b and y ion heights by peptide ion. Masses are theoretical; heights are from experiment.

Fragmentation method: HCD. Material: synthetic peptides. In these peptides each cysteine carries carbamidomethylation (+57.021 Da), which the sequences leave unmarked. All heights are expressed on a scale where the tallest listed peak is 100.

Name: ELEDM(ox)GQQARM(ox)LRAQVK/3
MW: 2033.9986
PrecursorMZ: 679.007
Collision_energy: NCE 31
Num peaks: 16
147.113 16 y1
243.134 32 b2
246.181 2 y2
372.177 2 b3
445.277 1 y4
487.203 3 b4
509.303 2 y8(2+)
544.821 9 y9(2+)
608.851 14 y10(2+)
701.391 62 y12(2+)
774.909 42 y13(2+)
832.422 67 y14(2+)
895.420 5 b15(2+)
896.943 100 y15(2+)
944.954 6 b16(2+)
953.485 6 y16(2+)

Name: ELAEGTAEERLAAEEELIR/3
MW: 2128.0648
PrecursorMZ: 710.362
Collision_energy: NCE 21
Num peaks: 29
175.119 8 y1
243.134 30 b2
288.203 6 y2
314.171 10 b3
394.711 3 y6(2+)
401.287 3 y3
430.230 6 y7(2+)
443.214 10 b4
465.748 2 y8(2+)
500.235 1 b5
530.330 7 y4
543.757 1 b10(2+)
601.283 2 b6
635.817 8 b12(2+)
659.372 10 y5
664.862 12 y11(2+)
671.336 6 b13(2+)
729.383 22 y12(2+)
735.857 1 b14(2+)
764.902 44 y13(2+)
788.415 11 y6
800.378 2 b15(2+)
815.426 23 y14(2+)
843.936 100 y15(2+)
859.452 28 y7
908.458 45 y16(2+)
930.489 9 y8
943.976 78 y17(2+)
1043.573 1 y9

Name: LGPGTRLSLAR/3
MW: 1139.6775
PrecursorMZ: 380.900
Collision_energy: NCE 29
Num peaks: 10
171.113 6 b2
175.119 7 y1
246.156 1 y2
408.756 5 y7(2+)
437.267 53 y8(2+)
446.272 2 y4
485.793 51 y9(2+)
514.304 100 y10(2+)
559.356 3 y5
782.452 1 b8

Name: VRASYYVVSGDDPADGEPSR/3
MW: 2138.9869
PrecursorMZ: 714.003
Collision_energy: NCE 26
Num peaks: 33
175.119 3 y1
359.204 40 y3
370.690 8 b6(2+)
414.696 72 y8(2+)
420.224 23 b7(2+)
469.758 17 b8(2+)
472.209 11 y9(2+)
488.246 4 y4
513.274 12 b9(2+)
545.268 28 y5
558.234 5 y11(2+)
577.309 8 b5
601.750 24 y12(2+)
651.284 14 y13(2+)
656.812 4 b12(2+)
660.295 22 y6
705.338 5 b13(2+)
731.332 14 y7
740.373 45 b6
740.857 2 b14(2+)
828.385 80 y8
839.441 100 b7
891.402 4 b17(2+)
938.509 55 b8
943.412 15 y9
1025.542 12 b9
1058.438 15 y10
1082.563 2 b10
1115.460 29 y11
1197.590 6 b11
1202.492 48 y12
1301.560 10 y13
1312.617 27 b12

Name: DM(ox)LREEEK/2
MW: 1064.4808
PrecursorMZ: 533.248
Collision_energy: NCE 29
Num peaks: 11
147.113 72 y1
263.070 35 b2
276.155 84 y2
405.198 8 y3
475.734 95 y7(2+)
534.241 7 y4
661.297 14 b5
690.342 18 y5
790.340 100 b6
803.426 29 y6
919.383 79 b7

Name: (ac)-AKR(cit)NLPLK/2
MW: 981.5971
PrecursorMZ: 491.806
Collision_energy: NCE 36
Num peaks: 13
147.113 54 y1
242.150 7 b2
257.143 9 b4(2+)
260.197 9 y2
313.685 14 b5(2+)
357.250 19 y3
362.211 24 b6(2+)
470.334 7 y4
513.278 66 b4
626.362 100 b5
723.415 4 b6
741.462 3 y6
836.499 27 b7

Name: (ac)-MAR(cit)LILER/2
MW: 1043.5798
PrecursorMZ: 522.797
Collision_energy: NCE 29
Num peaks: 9
175.119 11 y1
245.095 17 b2
304.162 18 y2
402.181 13 b3
417.246 49 y3
515.265 11 b4
530.330 66 y4
643.414 100 y5
871.536 4 y7

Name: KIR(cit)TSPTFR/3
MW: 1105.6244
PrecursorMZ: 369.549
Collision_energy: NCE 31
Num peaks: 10
175.119 45 y1
242.186 6 b2
260.648 34 y4(2+)
322.187 38 y2
399.271 4 b3
423.235 80 y3
500.319 5 b4
520.288 100 y4
587.351 4 b5
607.320 7 y5

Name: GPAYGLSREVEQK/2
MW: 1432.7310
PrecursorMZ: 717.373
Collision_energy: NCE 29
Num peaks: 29
147.113 22 y1
155.081 21 b2
226.119 38 b3
275.171 35 y2
389.182 13 b4
404.214 13 y3
446.203 5 b5
503.282 10 y4
515.769 4 b10(2+)
523.285 6 y9(2+)
559.287 9 b6
580.291 11 b11(2+)
604.817 38 y10(2+)
632.325 4 y5
640.336 12 y11(2+)
644.320 16 b12(2+)
646.320 1 b7
688.862 22 y12(2+)
788.426 8 y6
802.421 5 b8
875.458 29 y7
931.463 17 b9
988.542 14 y8
1030.532 35 b10
1045.564 75 y9
1159.574 100 b11
1208.627 28 y10
1279.664 20 y11
1287.633 39 b12